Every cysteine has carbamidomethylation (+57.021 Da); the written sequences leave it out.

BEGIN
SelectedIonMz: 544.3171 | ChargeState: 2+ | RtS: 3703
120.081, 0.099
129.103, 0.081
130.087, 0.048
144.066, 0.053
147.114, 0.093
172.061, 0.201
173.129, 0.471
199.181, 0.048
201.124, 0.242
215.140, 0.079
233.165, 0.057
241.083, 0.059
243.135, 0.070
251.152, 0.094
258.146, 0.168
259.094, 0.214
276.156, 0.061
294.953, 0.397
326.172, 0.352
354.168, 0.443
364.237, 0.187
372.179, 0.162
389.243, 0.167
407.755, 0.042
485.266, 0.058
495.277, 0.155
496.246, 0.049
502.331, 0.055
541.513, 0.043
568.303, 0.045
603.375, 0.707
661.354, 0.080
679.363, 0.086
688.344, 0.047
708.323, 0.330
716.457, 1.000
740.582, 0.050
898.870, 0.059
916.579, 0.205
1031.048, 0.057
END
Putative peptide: [Acetyl]-ESLITLIEK
How sure: almost certain, 99%
PTMs: acetylation on the N-terminus; Elemental formula: C49H86N10O17; Monoisotopic mass: 1086.6172 Da; Error: +2.2 ppm; Intensity explained: 68%; Backbone bonds with an ion: 8 of 8; Protein match: Carboxypeptidase D (CPD, O75976); Taxon: Homo sapiens; Precursor neutral mass: 1086.620 Da
Identified fragments: [(129.103, "y1-H2O"), (130.087, "y1-NH3"), (144.066, "a1"), (147.114, "y1"), (172.061, "b1"), (173.129, "int(SL-CO)"), (201.124, "int(SL)"), (215.140, "int(IT)"), (241.083, "b2-H2O"), (243.135, "int(IE)"), (258.146, "y2-H2O"), (259.094, "b2"), (276.156, "y2"), (354.168, "b3-H2O"), (372.179, "b3"), (389.243, "y3"), (485.266, "b4"), (502.331, "y4"), (568.303, "b5-H2O"), (603.375, "y5"), (716.457, "y6"), (916.579, "y8")]

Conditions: Origin (species): Homo sapiens. The enzyme used for digestion was trypsin. The fragmentation method was HCD.